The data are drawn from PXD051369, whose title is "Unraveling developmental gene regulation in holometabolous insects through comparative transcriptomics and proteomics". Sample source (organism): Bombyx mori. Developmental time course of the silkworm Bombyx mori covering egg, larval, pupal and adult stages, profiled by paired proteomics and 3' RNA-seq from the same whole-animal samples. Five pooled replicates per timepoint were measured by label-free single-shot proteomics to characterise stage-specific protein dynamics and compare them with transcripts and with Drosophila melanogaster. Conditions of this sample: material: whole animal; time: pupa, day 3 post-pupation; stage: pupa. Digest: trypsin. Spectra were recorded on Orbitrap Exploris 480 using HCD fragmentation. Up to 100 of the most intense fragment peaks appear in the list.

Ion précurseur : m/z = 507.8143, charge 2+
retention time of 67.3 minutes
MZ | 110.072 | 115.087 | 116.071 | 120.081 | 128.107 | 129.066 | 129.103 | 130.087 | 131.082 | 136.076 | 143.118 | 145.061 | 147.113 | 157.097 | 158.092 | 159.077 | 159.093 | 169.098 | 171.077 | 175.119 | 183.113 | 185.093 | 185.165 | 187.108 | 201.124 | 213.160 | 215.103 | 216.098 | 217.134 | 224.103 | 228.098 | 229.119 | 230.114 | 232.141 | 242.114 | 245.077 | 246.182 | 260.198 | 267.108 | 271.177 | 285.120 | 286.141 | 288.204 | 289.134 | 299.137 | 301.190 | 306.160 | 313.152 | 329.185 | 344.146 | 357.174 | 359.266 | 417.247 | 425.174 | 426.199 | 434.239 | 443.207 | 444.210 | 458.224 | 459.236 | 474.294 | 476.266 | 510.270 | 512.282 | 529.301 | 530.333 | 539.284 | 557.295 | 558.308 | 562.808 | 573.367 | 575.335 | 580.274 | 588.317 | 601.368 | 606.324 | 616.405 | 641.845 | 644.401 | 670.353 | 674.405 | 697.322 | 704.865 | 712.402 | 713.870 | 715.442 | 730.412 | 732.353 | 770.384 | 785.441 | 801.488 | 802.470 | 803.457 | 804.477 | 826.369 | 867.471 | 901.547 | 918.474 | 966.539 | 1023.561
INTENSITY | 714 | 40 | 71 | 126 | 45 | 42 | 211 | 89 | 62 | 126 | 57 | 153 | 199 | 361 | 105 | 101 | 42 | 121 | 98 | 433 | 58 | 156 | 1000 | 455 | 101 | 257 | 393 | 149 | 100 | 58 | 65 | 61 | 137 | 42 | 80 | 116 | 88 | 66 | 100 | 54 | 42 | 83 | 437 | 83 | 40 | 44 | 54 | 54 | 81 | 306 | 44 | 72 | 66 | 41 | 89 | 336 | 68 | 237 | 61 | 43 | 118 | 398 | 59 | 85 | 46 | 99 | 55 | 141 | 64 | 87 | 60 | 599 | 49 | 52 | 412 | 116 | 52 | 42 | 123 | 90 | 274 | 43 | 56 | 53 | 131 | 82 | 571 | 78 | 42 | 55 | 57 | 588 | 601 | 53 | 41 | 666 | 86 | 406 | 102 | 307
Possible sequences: {"IVSAAVDIVK": "99%"}
Mods: none; Elemental formula: C46H83N11O14; Theoretical neutral mass: 1013.6121 Da; Mass error: +1.9 ppm; Backbone bonds with an ion: 9 of 9; Neutral mass: 1013.614 Da; Residues whose order the peaks leave open: none
Peak annotations: 129.103 [y1-18] | 130.087 [y1-17] | 147.113 [y1] | 185.165 [a2] | 213.160 [b2] | 246.182 [y2] | 359.266 [y3] | 474.294 [y4] | 573.367 [y5] | 644.401 [y6] | 715.442 [y7] | 785.441 [y8-17] | 802.470 [y8] | 901.547 [y9]